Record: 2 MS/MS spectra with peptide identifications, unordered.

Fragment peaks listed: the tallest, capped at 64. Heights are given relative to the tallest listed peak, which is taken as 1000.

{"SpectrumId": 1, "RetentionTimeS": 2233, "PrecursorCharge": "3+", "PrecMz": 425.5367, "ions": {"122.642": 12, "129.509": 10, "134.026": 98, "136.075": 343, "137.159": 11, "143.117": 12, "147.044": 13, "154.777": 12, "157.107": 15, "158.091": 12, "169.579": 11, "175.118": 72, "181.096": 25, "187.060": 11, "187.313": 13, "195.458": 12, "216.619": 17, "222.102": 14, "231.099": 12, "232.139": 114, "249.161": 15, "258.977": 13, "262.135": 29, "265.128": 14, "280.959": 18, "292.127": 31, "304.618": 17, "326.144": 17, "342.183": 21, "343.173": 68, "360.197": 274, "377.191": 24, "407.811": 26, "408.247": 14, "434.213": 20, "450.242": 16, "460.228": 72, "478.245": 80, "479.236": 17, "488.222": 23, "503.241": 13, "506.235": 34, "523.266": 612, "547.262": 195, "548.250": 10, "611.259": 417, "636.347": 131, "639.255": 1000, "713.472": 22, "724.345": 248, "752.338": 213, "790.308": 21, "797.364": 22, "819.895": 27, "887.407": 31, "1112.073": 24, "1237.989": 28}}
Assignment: RYGTC[+58.0055]IYQGR [fairly confident, 90%]
Ion assignments: b_5 at 639.255, y_4 at 523.266, a_5 at 611.259, Imm-Y at 136.075, y_3 at 360.197, a_6 at 724.345, b_6 at 752.338, y_5 at 636.347, y_2 at 232.139, b_4 at 478.245, y_1 at 175.118, b_4-18 at 460.228, y_3-17 at 343.173, y_4-17 at 506.235, YQ internal at 292.127, y_4(2+) at 262.135, b_3 at 377.191, y_6 at 797.364, a_4 at 450.242, y_1-18 at 157.107, y_1-17 at 158.091

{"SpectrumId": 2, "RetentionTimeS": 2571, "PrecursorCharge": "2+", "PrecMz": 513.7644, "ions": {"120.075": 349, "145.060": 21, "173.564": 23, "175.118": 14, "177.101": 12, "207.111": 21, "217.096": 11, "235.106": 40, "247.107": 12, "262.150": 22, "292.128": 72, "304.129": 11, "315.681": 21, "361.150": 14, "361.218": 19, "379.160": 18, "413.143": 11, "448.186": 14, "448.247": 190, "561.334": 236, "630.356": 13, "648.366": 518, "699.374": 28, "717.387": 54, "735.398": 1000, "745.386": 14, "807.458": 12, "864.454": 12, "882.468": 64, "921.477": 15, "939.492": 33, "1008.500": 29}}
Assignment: SGFSSISVSR [confident, 99%]
Modifications: none
Matched intensity: 83%
Ion assignments: y_7 at 735.398, y_6 at 648.366, y_5 at 561.334, y_4 at 448.247, b_3 at 292.128, y_8 at 882.468, y_7-18 at 717.387, FS internal at 235.106, y_9 at 939.492, y_2 at 262.150, b_2 at 145.060, FS-28 internal at 207.111, y_6-18(2+) at 315.681, y_3 at 361.218, b_4 at 379.160, y_9-18 at 921.477, b_4-18 at 361.150, y_1 at 175.118, b_5-18 at 448.186, y_6-18 at 630.356, y_8-18 at 864.454, FS-18 internal at 217.096

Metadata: Organism(s): Homo sapiens. Proteomic characterisation of human kidney matrix stones to describe their protein composition. Three stones from patients with nephrolithiasis were each analysed in up to three technical replicate LC-MS/MS runs, without a comparison group. The sample: material: kidney matrix stone; clinical group: nephrolithiasis; extract: guanidine HCl/EDTA protein extract, tryptic digest. Digestion was done with trypsin. Measured on Orbitrap Fusion.